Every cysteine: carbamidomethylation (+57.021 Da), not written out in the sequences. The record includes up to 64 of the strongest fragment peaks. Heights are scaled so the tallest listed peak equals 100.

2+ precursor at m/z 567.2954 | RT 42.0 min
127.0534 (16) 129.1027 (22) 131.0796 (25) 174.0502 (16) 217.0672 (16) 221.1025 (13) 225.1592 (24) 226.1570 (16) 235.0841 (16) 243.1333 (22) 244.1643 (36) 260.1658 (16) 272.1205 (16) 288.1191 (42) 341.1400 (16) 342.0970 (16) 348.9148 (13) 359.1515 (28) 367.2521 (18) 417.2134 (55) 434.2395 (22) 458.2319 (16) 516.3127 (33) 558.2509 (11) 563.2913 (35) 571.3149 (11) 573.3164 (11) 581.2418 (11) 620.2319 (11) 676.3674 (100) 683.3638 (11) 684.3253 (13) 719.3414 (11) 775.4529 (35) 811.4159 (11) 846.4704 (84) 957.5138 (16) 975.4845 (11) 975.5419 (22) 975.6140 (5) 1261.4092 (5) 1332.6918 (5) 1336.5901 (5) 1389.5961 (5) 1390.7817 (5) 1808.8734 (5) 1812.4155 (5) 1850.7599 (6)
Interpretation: SAEAVLEW(+3.99)PK, 0.90
PTMs: oxidation to kynurenine on W8; Formula: C51H80N12O17; Explained intensity: 57%; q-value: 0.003; Observed mass: 1132.576 Da; Residues the ladder does not order: S1-E3, P9-K10
Annotation:
127.0534 (16)(?) 129.1027 (22)(y1-18) 131.0796 (25)(a2) 174.0502 (16)(?) 217.0672 (16)(?) 221.1025 (13)(?) 225.1592 (24)(?) 226.1570 (16)(y2-18) 235.0841 (16)(?) 243.1333 (22)(int(LE)) 244.1643 (36)(y2) 260.1658 (16)(?) 272.1205 (16)(?) 288.1191 (42)(b3) 341.1400 (16)(b4-18) 342.0970 (16)(?) 348.9148 (13)(?) 359.1515 (28)(b4) 367.2521 (18)(?) 417.2134 (55)(y3-17) 434.2395 (22)(y3) 458.2319 (16)(b5) 516.3127 (33)(?) 558.2509 (11)(?) 563.2913 (35)(y4) 571.3149 (11)(b6) 573.3164 (11)(?) 581.2418 (11)(?) 620.2319 (11)(?) 676.3674 (100)(y5) 683.3638 (11)(?) 684.3253 (13)(?) 719.3414 (11)(?) 775.4529 (35)(?) 811.4159 (11)(?) 846.4704 (84)(y7) 957.5138 (16)(y8-18) 975.4845 (11)(?) 975.5419 (22)(?) 975.6140 (5)(?) 1261.4092 (5)(?) 1332.6918 (5)(?) 1336.5901 (5)(?) 1389.5961 (5)(?) 1390.7817 (5)(?) 1808.8734 (5)(?) 1812.4155 (5)(?) 1850.7599 (6)(?)

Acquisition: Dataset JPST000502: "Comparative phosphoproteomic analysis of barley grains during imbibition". Experimental condition: organism: Hordeum vulgare; strain: Golden Promise; material: embryo; extract: phosphopeptide enrichment (HAMMOC, titania). The peptides result from digestion with trypsin. Instrument | TripleTOF 5600.